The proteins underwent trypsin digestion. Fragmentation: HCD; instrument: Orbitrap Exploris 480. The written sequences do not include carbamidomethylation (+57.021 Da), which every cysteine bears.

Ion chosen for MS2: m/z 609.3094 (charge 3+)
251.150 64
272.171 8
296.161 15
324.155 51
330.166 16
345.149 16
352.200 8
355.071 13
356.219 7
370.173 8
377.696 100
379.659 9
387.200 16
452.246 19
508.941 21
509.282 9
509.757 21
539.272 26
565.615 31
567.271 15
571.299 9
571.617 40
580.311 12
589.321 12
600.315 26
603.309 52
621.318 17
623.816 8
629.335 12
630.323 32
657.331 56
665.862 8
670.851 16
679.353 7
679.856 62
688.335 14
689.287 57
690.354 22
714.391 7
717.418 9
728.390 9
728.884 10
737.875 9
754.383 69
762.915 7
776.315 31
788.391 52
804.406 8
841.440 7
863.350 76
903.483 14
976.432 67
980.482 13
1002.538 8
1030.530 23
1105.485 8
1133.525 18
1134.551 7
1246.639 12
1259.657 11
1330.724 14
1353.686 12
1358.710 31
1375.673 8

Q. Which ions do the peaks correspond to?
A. 589.321 = y5; 717.418 = y6 +K; 903.483 = y8 +GE; 452.246 = y8++; 509.757 = y9++ +D; 1133.525 = y10 +N(+0.98); 567.271 = y10++; 1246.639 = y11 +L; 623.816 = y11++; 1375.673 = y12 +E; 688.335 = y12++; 737.875 = y13++ +V; 788.391 = y14++ +T; 571.617 = y15+++ +H; 251.150 = b2 +IH; 352.200 = b3 +T; 580.311 = b5 +VE; 980.482 = b9; 603.309 = prec-H2O+++; 330.166 = internal-TVE

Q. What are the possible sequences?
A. IHTVELN(+0.98)DGEKAELEK
ID confidence: 99%